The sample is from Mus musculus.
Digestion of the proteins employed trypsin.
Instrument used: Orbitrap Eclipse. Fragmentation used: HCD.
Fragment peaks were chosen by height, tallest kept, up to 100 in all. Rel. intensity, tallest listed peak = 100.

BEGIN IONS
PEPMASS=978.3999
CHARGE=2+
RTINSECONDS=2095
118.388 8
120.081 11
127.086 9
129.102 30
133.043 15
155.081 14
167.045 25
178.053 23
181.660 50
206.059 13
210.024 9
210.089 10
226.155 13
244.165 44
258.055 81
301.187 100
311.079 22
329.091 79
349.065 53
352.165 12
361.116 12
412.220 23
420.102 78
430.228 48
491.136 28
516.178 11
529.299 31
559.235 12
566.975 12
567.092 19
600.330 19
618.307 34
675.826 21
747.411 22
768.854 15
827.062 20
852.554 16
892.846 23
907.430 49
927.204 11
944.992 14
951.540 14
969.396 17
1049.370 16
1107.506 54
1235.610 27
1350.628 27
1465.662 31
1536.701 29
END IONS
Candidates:
* (fo)-C(cam)C(cam)AADDKEAC(cam)FAVEGPK | fairly high, 90%
PTMs: formylation on the N-terminus, carbamidomethylation on C1, carbamidomethylation on C2 and carbamidomethylation on C10; Cleavages seen: 13 of 16; Taxon: Bos taurus
Fragment matches: 120.081: Imm-F | 127.086: internal GP-CO | 129.102: y1-H2O | 133.043: Imm-C(cam) | 155.081: internal GP | 226.155: y2-H2O | 244.165: y2 | 301.187: y3 | 349.065: b2 | 361.116: internal EAC(cam) | 412.220: y4-H2O | 420.102: b3 | 430.228: y4 | 491.136: b4 | 516.178: b9-H2O(2+) | 529.299: y5 | 600.330: y6 | 618.307: y11(2+) | 675.826: y12(2+) | 747.411: y7 | 768.854: y14(2+) | 907.430: y8 | 969.396: parent-H2O(2+) | 1049.370: b9 | 1107.506: y10 | 1235.610: y11 | 1350.628: y12 | 1465.662: y13 | 1536.701: y14